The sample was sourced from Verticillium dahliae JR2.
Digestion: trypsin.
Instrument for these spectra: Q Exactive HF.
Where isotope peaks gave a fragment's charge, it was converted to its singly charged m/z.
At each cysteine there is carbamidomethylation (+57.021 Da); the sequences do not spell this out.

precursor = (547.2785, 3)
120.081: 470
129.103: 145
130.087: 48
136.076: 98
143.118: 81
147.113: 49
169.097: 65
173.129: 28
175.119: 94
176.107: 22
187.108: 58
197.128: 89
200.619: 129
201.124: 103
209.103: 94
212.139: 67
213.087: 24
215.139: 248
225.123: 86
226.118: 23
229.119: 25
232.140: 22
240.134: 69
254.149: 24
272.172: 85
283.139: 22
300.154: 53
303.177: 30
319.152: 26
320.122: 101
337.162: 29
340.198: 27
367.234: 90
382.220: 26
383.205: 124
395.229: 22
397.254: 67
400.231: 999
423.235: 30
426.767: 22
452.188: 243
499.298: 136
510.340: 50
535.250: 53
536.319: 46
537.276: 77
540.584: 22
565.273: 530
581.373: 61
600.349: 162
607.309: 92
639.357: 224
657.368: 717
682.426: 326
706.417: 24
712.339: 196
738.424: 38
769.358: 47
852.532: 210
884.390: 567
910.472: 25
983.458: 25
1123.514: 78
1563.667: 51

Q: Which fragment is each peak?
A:
175.119 → y1 +R
232.140 → y2 +G
303.177 → y3 +A
400.231 → y4 +P
200.619 → y4++
499.298 → y5 +V
600.349 → y6 +T
657.368 → y7 +G
209.103 → b2 +HA
337.162 → b3 +Q
452.188 → b4 +D
565.273 → b5 +L
283.139 → b5++
712.339 → b6 +F
769.358 → b7 +G
884.390 → b8 +D
983.458 → b9 +V
382.220 → y4-H2O
383.205 → y4-NH3
639.357 → y7-H2O
738.424 → y8-H2O
910.472 → y10-H2O
319.152 → b3-H2O
1123.514 → b11-H2O
537.276 → a5
169.097 → internal-PA
173.129 → internal-TV-CO
197.128 → internal-VP
201.124 → internal-TV
226.118 → internal-PAG
229.119 → internal-DL
320.122 → internal-FGD
120.081 → imm(F)

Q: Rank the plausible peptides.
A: HAQDLFGDVGTVPAGR - firm

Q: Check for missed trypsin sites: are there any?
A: No missed sites.

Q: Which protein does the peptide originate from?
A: Eukaryotic translation initiation factor 3 subunit J (HCR1, A0A2J8DPJ3), residues 123 to 138.

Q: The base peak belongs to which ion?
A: It is y4 at m/z 400.231: the last 4 residues (PAGR), charge 1+.

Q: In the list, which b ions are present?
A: b2, b3, b4, b5, b6, b7, b8 and b9.